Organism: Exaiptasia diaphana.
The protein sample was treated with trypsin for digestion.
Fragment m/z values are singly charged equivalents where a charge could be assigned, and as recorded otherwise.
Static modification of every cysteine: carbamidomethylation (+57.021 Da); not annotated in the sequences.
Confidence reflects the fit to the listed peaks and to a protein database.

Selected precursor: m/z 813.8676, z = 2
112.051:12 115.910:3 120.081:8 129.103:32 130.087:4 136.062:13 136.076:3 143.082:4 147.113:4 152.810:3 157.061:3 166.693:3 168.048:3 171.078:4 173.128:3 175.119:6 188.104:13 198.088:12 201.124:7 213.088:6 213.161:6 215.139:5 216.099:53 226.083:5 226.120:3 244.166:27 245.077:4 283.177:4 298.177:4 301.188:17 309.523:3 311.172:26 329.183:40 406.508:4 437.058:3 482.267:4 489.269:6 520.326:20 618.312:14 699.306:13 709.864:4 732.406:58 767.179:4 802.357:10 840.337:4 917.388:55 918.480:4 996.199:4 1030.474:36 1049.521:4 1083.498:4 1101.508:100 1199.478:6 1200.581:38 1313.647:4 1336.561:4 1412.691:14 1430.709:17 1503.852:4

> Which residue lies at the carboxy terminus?
Lysine (K).

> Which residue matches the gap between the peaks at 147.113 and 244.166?
The spacing comes out at 97.053. That corresponds to proline (P), residue mass 97.053.

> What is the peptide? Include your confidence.
NTLVAIDS[Phospho]DEGSTPK - 0.99

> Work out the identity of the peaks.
{"129.10": "y1-H2O", "130.09": "y1-NH3", "147.11": "y1", "188.10": "a2", "198.09": "b2-H2O", "213.16": "int(LV)", "215.14": "int(TL)", "216.10": "b2", "244.17": "y2", "245.08": "int(DE)", "301.19": "a3", "311.17": "b3-H2O", "329.18": "b3", "482.27": "b5-NH3", "489.27": "y5", "618.31": "y6", "802.36": "y8-H3PO4", "917.39": "y9-H3PO4", "1030.47": "y10-H3PO4", "1101.51": "y11-H3PO4", "1199.48": "y11", "1200.58": "y12-H3PO4"}

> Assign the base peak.
The ion y11-H3PO4 accounts for m/z 1101.508: the last 11 residues (AIDSDEGSTPK), charge 1+ after loss of phosphoric acid.

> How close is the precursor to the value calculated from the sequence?
Calculated m/z: 813.8666; error: +1.3 ppm.